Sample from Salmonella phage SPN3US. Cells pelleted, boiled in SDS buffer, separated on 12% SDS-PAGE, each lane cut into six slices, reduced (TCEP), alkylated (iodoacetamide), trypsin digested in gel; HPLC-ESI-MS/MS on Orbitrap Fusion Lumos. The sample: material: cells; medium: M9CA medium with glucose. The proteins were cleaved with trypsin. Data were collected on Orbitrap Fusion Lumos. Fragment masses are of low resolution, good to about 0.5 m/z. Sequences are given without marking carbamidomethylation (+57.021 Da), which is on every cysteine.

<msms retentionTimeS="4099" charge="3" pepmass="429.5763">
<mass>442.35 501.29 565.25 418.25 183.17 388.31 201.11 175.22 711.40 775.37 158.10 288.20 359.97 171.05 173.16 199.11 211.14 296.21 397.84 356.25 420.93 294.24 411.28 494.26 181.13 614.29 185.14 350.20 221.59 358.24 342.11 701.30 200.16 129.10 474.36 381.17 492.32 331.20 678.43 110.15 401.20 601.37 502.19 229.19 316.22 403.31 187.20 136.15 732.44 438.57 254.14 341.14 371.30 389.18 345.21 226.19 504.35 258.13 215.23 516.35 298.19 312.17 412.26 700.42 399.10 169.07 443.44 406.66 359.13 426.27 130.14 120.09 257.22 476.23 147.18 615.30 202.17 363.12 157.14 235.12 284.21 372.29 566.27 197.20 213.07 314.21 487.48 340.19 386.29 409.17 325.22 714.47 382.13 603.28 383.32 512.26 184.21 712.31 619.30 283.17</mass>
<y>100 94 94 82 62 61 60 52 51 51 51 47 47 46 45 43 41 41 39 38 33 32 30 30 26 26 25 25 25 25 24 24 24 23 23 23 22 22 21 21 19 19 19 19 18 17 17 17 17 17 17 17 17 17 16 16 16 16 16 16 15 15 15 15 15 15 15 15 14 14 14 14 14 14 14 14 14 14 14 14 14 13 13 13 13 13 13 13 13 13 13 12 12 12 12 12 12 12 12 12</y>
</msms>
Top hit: ISLPTPIM[Oxidation]SGVR (0.99)
Mods: oxidation on M8 | Monoisotopic mass: 1285.7064 Da | Matched intensity: 26% | Bonds covered: 9 of 11 | Precursor neutral mass: 1285.707 Da
Fragment assignments: 173.16 a2, 175.22 y1, 201.11 b2, 296.21 b3-H2O or b6-H2O++, 314.21 b3, 331.20 y3, 388.31 y7++, 401.20 y4-NH3, 411.28 b4, 418.25 y4, 487.48 y9++, 494.26 b5-H2O, 512.26 b5, 565.25 y5, 566.27 y5 isotope, 678.43 y6, 775.37 y7